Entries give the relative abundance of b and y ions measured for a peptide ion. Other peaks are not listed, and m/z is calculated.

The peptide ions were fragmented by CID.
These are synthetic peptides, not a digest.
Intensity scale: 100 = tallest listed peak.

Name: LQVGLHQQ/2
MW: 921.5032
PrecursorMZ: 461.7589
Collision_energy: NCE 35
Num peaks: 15
147.08 1 y1
242.15 54 b2
275.14 1 y2
341.22 16 b3
388.72 1 b7²⁺
398.24 3 b4
405.22 10 y7²⁺
412.19 12 y3
511.32 4 b5
525.28 4 y4
582.30 40 y5
648.38 3 b6
681.37 100 y6
776.44 4 b7
809.43 1 y7

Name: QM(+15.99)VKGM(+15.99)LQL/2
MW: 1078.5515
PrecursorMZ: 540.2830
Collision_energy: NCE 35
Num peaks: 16
260.16 28 y2
276.10 9 b2
373.24 17 y3
375.17 9 b3
402.74 46 y7²⁺
410.71 76 b7²⁺
474.74 100 b8²⁺
476.25 4 y8²⁺
503.26 4 b4
520.28 2 y4
560.29 7 b5
577.30 17 y5
705.40 28 y6
707.32 7 b6
804.46 50 y7
820.41 22 b7

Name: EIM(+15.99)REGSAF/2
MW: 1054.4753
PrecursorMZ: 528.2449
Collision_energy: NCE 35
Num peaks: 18
166.09 57 y1
237.12 40 y2
243.13 6 b2
324.16 7 y3
381.18 15 y4
390.17 4 b3
407.18 7 y7²⁺
410.19 3 b7²⁺
445.71 43 b8²⁺
463.72 7 y8²⁺
510.22 100 y5
546.27 4 b4
666.32 34 y6
675.31 7 b5
732.33 6 b6
813.36 21 y7
819.37 15 b7
890.40 27 b8

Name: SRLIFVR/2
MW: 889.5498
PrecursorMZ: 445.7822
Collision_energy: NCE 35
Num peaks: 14
175.12 63 y1
244.14 24 b2
274.19 9 y2
309.19 1 b5²⁺
324.22 7 y5²⁺
357.22 8 b3
358.73 3 b6²⁺
402.27 12 y6²⁺
421.26 49 y3
470.31 22 b4
534.34 46 y4
617.38 52 b5
647.42 100 y5
716.45 85 b6

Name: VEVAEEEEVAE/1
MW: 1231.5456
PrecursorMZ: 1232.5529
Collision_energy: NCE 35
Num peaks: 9
528.27 1 b5
657.31 4 b6
786.35 15 b7
834.34 2 y7
905.37 1 y8
915.39 44 b8
1004.44 2 y9
1014.46 100 b9
1085.50 71 b10

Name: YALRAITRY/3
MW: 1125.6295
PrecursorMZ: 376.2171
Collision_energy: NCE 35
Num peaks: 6
235.11 11 b2
344.71 1 b6²⁺
390.23 4 y6²⁺
439.23 7 y3
446.77 100 y7²⁺
482.29 74 y8²⁺

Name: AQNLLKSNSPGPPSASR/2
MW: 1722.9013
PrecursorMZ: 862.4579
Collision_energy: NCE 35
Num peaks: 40
262.15 9 y2
314.15 4 b3
333.19 2 y3
384.70 1 y8²⁺
420.22 2 y4
427.23 9 b4
428.22 1 y9²⁺
435.25 3 b8²⁺
478.76 3 b9²⁺
485.24 1 y10²⁺
517.27 5 y5
540.31 13 b5
592.80 7 y12²⁺
614.33 16 y6
649.35 6 y13²⁺
668.41 5 b6
671.35 10 y7
696.37 3 b14²⁺
705.89 7 y14²⁺
731.89 2 b15²⁺
755.44 19 b7
762.91 19 y15²⁺
768.40 82 y8
775.40 1 b16²⁺
826.94 13 y16²⁺
855.43 19 y9
869.48 2 b8
956.52 18 b9
969.47 27 y10
1053.57 3 b10
1056.51 100 y11
1110.59 5 b11
1184.60 52 y12
1207.64 3 b12
1297.69 24 y13
1391.73 1 b14
1410.77 3 y14
1462.76 15 b15
1524.81 3 y15
1549.80 5 b16

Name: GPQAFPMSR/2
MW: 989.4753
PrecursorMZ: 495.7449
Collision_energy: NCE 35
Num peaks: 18
155.08 2 b2
175.12 2 y1
245.63 3 y4²⁺
262.15 3 y2
283.14 10 b3
319.16 2 y5²⁺
354.18 31 b4
393.19 3 y3
418.71 9 y7²⁺
467.23 20 y8²⁺
490.24 100 y4
501.25 6 b5
598.30 2 b6
637.31 67 y5
708.35 57 y6
729.34 6 b7
816.37 2 b8
836.41 13 y7

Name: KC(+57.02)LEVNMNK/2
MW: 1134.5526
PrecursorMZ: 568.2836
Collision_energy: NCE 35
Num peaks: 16
261.16 9 y2
289.13 7 b2
392.20 5 y3
402.22 6 b3
495.23 7 b8²⁺
504.24 12 y8²⁺
506.24 16 y4
531.26 10 b4
605.31 17 y5
630.33 10 b5
734.35 20 y6
744.37 5 b6
847.43 35 y7
875.41 15 b7
989.45 16 b8
1007.46 100 y8

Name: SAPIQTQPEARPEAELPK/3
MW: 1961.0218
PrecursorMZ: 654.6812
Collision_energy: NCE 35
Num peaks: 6
618.83 27 y11²⁺
682.86 27 y12²⁺
733.39 73 y13²⁺
797.42 100 y14²⁺
853.96 27 y15²⁺
902.48 91 y16²⁺